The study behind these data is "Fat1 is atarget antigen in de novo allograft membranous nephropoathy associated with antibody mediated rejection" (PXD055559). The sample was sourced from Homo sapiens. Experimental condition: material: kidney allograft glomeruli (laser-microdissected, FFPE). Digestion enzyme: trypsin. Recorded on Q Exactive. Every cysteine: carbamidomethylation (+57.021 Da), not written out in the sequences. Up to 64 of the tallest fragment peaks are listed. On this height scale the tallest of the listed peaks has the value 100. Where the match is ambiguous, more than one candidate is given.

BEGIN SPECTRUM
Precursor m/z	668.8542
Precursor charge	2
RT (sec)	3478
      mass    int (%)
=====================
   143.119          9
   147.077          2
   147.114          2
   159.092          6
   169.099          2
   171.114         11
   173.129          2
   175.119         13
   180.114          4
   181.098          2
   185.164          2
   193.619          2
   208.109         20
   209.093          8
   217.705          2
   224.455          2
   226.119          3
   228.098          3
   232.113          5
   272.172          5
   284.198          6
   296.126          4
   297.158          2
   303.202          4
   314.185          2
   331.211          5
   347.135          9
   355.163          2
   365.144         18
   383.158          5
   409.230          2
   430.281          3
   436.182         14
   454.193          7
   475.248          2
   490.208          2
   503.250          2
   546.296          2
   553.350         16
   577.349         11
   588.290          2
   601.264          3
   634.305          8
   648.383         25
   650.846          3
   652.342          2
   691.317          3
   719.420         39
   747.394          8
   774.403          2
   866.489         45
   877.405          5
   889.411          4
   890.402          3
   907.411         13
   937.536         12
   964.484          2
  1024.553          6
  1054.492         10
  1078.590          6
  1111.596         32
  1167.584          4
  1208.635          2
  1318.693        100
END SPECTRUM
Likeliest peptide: QPSSAFAAFVK[Formyl]R (0.90)
Modified residues: formylation on K11
Molecular formula: C61H93N17O17
Calculated monoisotopic mass: 1335.6935 Da
Error: +0.2 ppm
Share of listed intensity explained: 45%
Bonds covered: 11 of 11
Taxon: Homo sapiens
Precursor neutral mass: 1335.694 Da
Peak identities: 175.119 y1 | 208.109 b2-H2O | 209.093 b2-NH3 | 226.119 b2 | 296.126 b3-NH3 | 314.185 y2-NH3 | 331.211 y2 | 383.158 b4-NH3 | 430.281 y3 | 454.193 b5-NH3 | 577.349 y4 | 601.264 b6-NH3 | 648.383 y5 | 719.420 y6 | 866.489 y7 | 889.411 b9-H2O | 890.402 b9-NH3 | 937.536 y8 | 1024.553 y9 | 1111.596 y10 | 1208.635 y11